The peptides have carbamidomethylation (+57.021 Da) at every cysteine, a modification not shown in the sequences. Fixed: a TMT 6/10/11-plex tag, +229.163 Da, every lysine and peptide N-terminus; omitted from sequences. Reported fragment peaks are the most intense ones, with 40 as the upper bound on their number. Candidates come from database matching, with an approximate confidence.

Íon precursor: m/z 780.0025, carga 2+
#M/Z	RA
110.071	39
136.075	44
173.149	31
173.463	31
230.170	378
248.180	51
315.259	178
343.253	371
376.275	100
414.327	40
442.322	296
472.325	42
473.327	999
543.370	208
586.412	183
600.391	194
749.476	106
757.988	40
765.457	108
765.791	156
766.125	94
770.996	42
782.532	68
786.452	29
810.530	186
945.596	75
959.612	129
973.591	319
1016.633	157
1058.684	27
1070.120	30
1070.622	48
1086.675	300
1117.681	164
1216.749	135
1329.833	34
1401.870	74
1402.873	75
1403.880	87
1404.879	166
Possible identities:
1. IVTGPLYLPK: confident
Molecular formula: C70[13C]8H129N13[15N]2O17
Intensity explained: 81%
Bonds covered: 8 of 9
Precursor neutral mass: 1557.990 Da
Stretches of unproven order: P5-L6
Fragment annotation: imm. Y = 136.075, intact tag = 230.170, a1 = 315.259, b1 = 343.253, y1 = 376.275, a2 = 414.327, b2 = 442.322, y2 = 473.327, b3 = 543.370, y3 = 586.412, b4 = 600.391, y4 = 749.476, precursor-H2O 2+ = 770.996, a6 = 782.532, b6 = 810.530, a7 = 945.596, y6 = 959.612, b7 = 973.591, y7 = 1016.633, a8 = 1058.684, b8 = 1086.675, y8 = 1117.681, y9 = 1216.749

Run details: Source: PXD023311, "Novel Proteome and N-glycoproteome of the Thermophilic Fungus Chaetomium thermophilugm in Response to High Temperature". The sample was prepared from Thermochaetoides thermophila. Recorded for this sample: strain: CGMCC 3.17990; material: mycelium; medium: CCM medium; time: 3 days growth; temperature: 30, 50 and 55 °C mixed in one TMT set; fraction: 15. Protein digestion was performed with trypsin. Data were collected with HCD fragmentation on Q Exactive Plus.